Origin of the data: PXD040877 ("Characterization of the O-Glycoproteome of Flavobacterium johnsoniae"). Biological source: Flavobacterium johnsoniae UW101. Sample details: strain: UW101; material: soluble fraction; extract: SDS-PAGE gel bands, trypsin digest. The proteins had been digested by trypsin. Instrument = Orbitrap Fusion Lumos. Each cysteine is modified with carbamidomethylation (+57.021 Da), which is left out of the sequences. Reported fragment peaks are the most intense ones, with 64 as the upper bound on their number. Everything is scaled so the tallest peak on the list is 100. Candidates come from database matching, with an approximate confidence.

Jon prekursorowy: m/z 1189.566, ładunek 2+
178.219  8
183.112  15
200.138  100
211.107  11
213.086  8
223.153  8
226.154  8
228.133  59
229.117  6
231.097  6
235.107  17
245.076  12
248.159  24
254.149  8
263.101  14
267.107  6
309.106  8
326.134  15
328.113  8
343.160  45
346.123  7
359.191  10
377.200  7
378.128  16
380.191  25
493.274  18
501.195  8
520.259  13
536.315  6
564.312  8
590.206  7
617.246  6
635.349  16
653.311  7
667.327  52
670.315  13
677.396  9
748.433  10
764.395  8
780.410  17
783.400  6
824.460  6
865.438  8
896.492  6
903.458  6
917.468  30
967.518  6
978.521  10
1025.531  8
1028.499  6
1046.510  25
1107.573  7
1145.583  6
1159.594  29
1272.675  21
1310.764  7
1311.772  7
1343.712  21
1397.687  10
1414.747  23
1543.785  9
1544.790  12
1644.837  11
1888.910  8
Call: NIDFDETEAAILEHIFE[+14.0157]ETK, 0.90
Modifications: methylation on E17
Share of listed intensity explained: 74%
Residues whose order the peaks leave open: N1-I2, D5-E6, T19-K20
Labelled peaks:
mz,ion
200.14,a2
211.11,b2-NH3
213.09,int ET-H2O
228.13,b2
229.12,int ID
231.10,int ET
235.11,int DF-CO
245.08,int DE
248.16,y2
263.10,int DF
267.11,int EH
326.13,b3-NH3
328.11,int DET-H2O
343.16,b3
346.12,int DET
359.19,y3-H2O
377.20,y3
378.13,int DFD
380.19,int LEH
493.27,int ILEH
520.26,y4
667.33,y5
780.41,y6
917.47,y7
1028.50,y8-H2O
1046.51,y8
1159.59,y9
1272.68,y10
1343.71,y11
1414.75,y12
1543.79,y13
1544.79,y13 M+1
1644.84,y14
1888.91,y16